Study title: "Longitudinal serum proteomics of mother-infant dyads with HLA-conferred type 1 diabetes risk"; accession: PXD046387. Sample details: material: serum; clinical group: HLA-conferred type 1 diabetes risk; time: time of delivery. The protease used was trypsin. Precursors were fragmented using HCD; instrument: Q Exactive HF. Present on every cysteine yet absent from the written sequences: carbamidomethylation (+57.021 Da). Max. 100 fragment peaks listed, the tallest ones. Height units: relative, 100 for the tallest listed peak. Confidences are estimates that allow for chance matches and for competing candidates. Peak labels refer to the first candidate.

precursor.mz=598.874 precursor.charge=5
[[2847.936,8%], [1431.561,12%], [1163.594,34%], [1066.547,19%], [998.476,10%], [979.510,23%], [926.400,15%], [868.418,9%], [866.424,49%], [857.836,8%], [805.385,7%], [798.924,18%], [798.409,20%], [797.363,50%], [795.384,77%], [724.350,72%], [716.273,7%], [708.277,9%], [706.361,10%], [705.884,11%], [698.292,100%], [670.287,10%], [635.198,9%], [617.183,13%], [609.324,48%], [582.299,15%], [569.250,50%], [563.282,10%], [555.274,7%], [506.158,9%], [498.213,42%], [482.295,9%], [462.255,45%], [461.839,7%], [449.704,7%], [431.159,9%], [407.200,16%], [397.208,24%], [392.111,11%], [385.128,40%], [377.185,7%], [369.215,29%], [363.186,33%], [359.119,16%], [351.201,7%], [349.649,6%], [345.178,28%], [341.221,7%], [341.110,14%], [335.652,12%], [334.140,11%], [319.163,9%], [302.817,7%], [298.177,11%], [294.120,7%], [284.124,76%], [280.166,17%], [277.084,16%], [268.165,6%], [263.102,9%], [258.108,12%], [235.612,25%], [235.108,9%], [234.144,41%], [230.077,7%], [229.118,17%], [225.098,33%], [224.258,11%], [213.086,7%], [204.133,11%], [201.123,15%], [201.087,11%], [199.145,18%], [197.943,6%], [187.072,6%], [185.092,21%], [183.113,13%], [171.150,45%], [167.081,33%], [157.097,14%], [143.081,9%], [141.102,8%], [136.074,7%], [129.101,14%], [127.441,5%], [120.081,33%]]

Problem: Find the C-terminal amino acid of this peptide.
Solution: Lysine (K)

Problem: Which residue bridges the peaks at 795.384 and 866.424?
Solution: The step is 71.040; alanine (A) has residue mass 71.037 and matches it.

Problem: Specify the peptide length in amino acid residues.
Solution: A total of 27 residues.

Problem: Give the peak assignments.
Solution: y2 +SK (234.144); y3 +E (363.186); y4 +V (462.255); y5 +F (609.324); y6 +D (724.350); y7 +A (795.384); y8 +A (866.424); y9 +L (979.510); y10 +S (1066.547); y11 +P (1163.594); y11(2+) (582.299); b2 +SH (225.098); b3 +C (385.128); b4 +I (498.213); b5 +A (569.250); b6 +E (698.292); b6(2+) (349.649); b7 +V (797.363); b8 +E (926.400); b12 (1431.561); b12(2+) (716.273); b15(2+) +PAD (857.836); y1-H2O (129.101); y3-H2O (345.178); internal-AA (143.081); internal-PS-CO (157.097); internal-PS-H2O (167.081); internal-SL-H2O (183.113); internal-PS (185.092); internal-AD (187.072); internal-AE (201.087); internal-SL (201.123); internal-EV (229.118); internal-ND (230.077); internal-DF-CO (235.108); internal-AAD (258.108); internal-DF (263.102); internal-EM[Oxidation] (277.084); internal-LPS-H2O (280.166); internal-PAD (284.124); internal-LPS (298.177); internal-ADF (334.140); internal-END-H2O (341.110); internal-END (359.119); internal-PSLA (369.215); internal-DEM[Oxidation] (392.111); internal-PADL (397.208); internal-M[Oxidation]PAD (431.159); internal-NDEM[Oxidation] (506.158); internal-PSLAAD (555.274); immonium F (120.081)

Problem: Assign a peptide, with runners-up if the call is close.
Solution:
* SHCIAEVENDEM[Oxidation]PADLPSLAADFVESK 99%

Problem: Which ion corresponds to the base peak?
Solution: m/z 698.292 corresponds to b6, i.e. the first 6 residues (SHCIAE), charge 1+.

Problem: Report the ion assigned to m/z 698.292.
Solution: The signal at m/z 698.292 corresponds to b6, namely the first 6 residues (SHCIAE), charge 1+.

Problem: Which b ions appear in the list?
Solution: b2, b3, b4, b5, b6, b7, b8, b12 and b15.